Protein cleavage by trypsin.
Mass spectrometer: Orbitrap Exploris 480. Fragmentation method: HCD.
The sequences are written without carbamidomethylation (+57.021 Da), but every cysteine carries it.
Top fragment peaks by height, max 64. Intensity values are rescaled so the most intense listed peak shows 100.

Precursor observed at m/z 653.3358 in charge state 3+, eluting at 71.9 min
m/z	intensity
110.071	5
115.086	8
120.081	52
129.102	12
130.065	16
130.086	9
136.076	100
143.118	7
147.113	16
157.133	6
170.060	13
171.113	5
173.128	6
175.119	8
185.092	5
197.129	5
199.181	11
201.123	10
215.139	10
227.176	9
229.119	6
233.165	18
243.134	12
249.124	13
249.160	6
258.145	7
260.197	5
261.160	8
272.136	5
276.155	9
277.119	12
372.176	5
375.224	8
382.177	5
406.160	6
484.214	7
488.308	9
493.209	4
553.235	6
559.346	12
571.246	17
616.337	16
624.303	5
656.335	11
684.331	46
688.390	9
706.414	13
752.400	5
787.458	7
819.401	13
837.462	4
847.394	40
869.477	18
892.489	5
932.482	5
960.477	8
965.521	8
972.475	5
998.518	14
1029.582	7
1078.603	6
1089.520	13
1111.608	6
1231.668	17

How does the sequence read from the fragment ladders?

Precursor: m/z 653.3358; charge: 3+; neutral mass: 1956.986 Da.

Beginning at water plus a proton (19.018), read the y ions from the C-terminus:
y1 147.113: +128.095 = K
y2 276.155: +129.042 = E
y3 375.224: +99.069 = V
y4 488.308: +113.084 = L/I
y5 559.346: +71.038 = A
y6 706.414: +147.068 = F
y7 869.477: +163.063 = Y
y8 998.518: +129.041 = E
y9 1111.608: +113.090 = L/I
Subtracting the last y ion from MH+: 846.38 = a gap that this step does not resolve

b ladder, read from the N-terminal end, beginning with a proton (1.007):
b2 272.136: +271.129 = a mass that would fit D + R
b4 484.214: +212.078 = a mass that would fit D + P
b5 571.246: +87.032 = S
b6 684.331: +113.085 = L/I
b7 847.394: +163.063 = Y
b8 960.477: +113.083 = L/I
b9 1089.520: +129.043 = E

Result: [271.129 Da][212.078 Da]SLYLEYFALVEK, incomplete where a mass is shown. I and L are not distinguished.

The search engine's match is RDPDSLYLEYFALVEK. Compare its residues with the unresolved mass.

RD weighs 271.128, for the gap of 271.129.
PD weighs 212.080, for the gap of 212.078.
The whole peptide comes to 1956.983 Da, against 1956.986 measured.

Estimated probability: 0.99
Matched peaks:
136.076: Y immonium
120.081: F immonium
684.331: b6
847.394: b7
869.477: y7
571.246: b5
147.113: y1
998.518: y8
706.414: y6
819.401: a7
1089.520: b9
129.102: y1-H2O
559.346: y5
243.134: int. LE
277.119: b5-H2O 2+
656.335: a6
215.139: int. LE-CO
201.123: int. SL
488.308: y4
276.155: y2
130.086: y1-NH3
375.224: y3
960.477: b8
258.145: y2-H2O
484.214: b4
553.235: b5-H2O
173.128: int. SL-CO
229.119: int. VE
1111.608: y9
932.482: a8
382.177: int. YFA
272.136: b2